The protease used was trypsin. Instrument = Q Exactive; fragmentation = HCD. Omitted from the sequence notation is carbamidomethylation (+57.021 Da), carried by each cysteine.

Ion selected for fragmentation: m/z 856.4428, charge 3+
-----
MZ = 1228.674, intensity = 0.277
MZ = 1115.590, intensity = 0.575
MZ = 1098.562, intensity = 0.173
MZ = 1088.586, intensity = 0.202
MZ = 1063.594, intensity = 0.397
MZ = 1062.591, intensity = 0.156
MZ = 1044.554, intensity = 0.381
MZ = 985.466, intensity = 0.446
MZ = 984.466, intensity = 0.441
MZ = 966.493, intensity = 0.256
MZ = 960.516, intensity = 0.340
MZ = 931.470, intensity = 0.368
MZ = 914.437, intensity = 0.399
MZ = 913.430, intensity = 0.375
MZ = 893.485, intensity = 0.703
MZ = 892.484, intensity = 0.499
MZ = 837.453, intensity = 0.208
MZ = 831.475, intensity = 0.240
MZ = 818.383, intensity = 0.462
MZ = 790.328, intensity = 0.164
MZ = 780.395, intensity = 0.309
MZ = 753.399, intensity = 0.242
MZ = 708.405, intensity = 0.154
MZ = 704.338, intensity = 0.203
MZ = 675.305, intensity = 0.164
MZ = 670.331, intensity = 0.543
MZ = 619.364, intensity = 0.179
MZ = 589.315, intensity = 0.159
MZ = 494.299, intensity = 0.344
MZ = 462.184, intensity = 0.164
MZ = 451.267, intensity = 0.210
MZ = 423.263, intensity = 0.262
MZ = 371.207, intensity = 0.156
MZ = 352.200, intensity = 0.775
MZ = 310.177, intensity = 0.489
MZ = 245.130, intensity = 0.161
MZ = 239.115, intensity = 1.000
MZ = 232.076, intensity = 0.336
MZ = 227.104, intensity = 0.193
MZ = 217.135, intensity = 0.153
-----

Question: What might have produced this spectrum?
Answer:
1) THIVSVAEETSNALALINDFASKH (confidence 0.99)

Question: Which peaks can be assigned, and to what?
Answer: b2 = 239.115, b3 = 352.200, y10 = 1115.590, b13++ = 670.331, y7 = 818.383, y8-NH3 = 914.437, y9 = 1044.554, y8 = 931.470, y11 = 1228.674, b9 = 966.493, b4 = 451.267, b8 = 837.453, y6 = 704.338, b6-H2O = 619.364, y10-NH3 = 1098.562, y5 = 589.315, y3 = 371.207, b7 = 708.405, b4-H2O++ = 217.135

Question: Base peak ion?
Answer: The m/z 239.115 peak is b2, meaning the first 2 residues (TH), charge 1+.

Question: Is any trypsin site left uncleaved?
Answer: 1 missed, following K23.